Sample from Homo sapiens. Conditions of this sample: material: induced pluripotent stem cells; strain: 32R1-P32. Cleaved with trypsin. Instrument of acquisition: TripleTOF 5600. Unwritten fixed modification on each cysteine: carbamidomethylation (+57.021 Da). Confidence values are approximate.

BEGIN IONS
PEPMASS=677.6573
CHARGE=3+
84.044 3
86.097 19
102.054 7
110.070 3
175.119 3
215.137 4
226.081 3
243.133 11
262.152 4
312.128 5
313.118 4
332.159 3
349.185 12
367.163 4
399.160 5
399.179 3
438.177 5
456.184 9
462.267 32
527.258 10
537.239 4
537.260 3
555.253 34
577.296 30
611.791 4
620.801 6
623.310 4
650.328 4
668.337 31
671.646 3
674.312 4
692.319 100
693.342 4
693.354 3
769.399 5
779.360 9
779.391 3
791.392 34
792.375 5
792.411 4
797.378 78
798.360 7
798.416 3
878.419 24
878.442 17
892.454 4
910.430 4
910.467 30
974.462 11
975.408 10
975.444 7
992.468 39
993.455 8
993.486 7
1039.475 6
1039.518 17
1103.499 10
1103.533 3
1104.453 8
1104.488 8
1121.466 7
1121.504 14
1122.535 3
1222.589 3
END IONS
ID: SSHSGVLEIENSVDDLSSR (99%)
Modifications: none | Formula: C82H135N25O35 | Theoretical neutral mass: 2029.9552 Da | Precursor mass error: -2.5 ppm | Share of listed intensity explained: 83% | Bond coverage: 16 of 18 | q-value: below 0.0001 | Protein: LINE-1 type transposase domain-containing protein 1 (L1TD1, Q5T7N2) | Order not fixed by the main ion series: S1-H3
Fragment annotation: E-H2O immonium 84.044 | L/I immonium 86.097 | E immonium 102.054 | H immonium 110.070 | y1 175.119 | int. LE 243.133 | y2 262.152 | b3 312.128 | y3-NH3 332.159 | y3 349.185 | b4 399.160 | b5-H2O 438.177 | b5 456.184 | y4 462.267 | a6 527.258 | b6-H2O 537.239 | b6 555.253 | y5 577.296 | b12-H2O^2 611.791 | b12^2 620.801 | b7-H2O 650.328 | b7 668.337 | prec-H2O^3 671.646 | y6-H2O 674.312 | y6 692.319 | b8-H2O 779.360 | y14-H2O^2 779.391 | y7 791.392 | b8 797.378 | y8 878.419 | b9-H2O 892.454 | b9 910.467 | y9-H2O 974.462 | y9-NH3 975.444 | y9 992.468 | b10 1039.518 | y10-H2O 1103.499 | y10-NH3 1104.488 | y10 1121.504 | b12-H2O 1222.589